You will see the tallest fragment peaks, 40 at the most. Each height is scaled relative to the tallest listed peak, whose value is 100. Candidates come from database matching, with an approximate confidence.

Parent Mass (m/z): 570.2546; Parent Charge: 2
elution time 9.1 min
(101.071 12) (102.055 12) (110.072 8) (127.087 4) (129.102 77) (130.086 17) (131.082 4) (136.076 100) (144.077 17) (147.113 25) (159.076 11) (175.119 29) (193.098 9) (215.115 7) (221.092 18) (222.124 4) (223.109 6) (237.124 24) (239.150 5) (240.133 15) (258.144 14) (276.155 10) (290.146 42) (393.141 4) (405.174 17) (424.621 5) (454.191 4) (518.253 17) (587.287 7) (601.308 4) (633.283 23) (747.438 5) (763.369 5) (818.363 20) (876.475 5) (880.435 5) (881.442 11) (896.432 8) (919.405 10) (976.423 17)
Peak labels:
175.119 y1+ +R
290.146 y2+ +D
405.174 y3+ +D
518.253 y4+ +I
633.283 y5+ +D
818.363 y7+ +GQ
919.405 y8+ +T
976.423 y9+ +G
221.092 b2+ +YG
193.098 a2+
131.082 internal GT-CO
159.076 internal GT
101.071 immonium Q
136.076 immonium Y
Possible identities:
1. YGTGQDIDDR (0.90)
Formula: C46H70N14O20 | Precursor error: +4.9 ppm | Protein match: Unconventional myosin-VI (MYO6, Q9UM54) | Location: 172-181 | Protein's organism: Homo sapiens | Residues the ladder does not order: G4-Q5

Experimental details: The sample originates from Homo sapiens. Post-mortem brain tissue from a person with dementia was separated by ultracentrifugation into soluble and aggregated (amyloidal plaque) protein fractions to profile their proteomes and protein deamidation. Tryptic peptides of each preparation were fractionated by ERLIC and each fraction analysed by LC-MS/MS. Recorded for this sample: run type: fraction series; material: post-mortem brain tissue; clinical group: dementia; fraction: ERLIC fraction 15. Fragmentation used: HCD.